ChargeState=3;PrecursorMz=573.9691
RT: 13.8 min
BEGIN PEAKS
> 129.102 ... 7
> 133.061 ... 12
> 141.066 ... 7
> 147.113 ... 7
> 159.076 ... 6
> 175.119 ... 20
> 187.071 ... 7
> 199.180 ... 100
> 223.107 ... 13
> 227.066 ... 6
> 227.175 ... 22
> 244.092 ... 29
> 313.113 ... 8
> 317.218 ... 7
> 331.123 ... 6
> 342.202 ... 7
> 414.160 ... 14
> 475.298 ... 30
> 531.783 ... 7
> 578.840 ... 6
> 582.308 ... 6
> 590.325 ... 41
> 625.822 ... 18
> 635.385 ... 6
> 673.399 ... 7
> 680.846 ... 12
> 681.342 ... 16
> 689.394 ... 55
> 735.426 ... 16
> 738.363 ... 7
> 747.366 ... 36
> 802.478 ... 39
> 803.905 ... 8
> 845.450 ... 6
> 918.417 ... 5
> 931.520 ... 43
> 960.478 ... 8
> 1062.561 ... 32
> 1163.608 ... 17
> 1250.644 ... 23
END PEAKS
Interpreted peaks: 175.12 = y1, 475.30 = y4, 590.33 = y5, 689.39 = y6, 802.48 = y7, 931.52 = y8, 1062.56 = y9, 531.78 = y9^2, 1163.61 = y10, 582.31 = y10^2, 1250.64 = y11, 625.82 = y11^2, 747.37 = y13^2, 803.91 = y14^2, 227.18 = b2, 342.20 = b3, 918.42 = b8, 680.85 = y12-H2O^2, 681.34 = y12-NH3^2, 738.36 = y13-H2O^2, 199.18 = a2, 244.09 = DQ internal, 313.11 = DQS-H2O internal, 331.12 = DQS internal
Plausible peptides:
1) LIDQSTMEIVDTAKR [99%]
Formula: C72H126N20O26S; Theoretical neutral mass: 1718.8873 Da; Precursor error: -1.1 ppm; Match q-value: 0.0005; Observed mass: 1718.885 Da

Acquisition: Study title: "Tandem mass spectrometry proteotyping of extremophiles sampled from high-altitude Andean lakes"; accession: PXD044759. Experimental condition: organism: unclassified Chromatiaceae bacterium; strain: isolate SS13; material: cells. The enzyme used for digestion was trypsin. Instrument of acquisition: Q Exactive HF.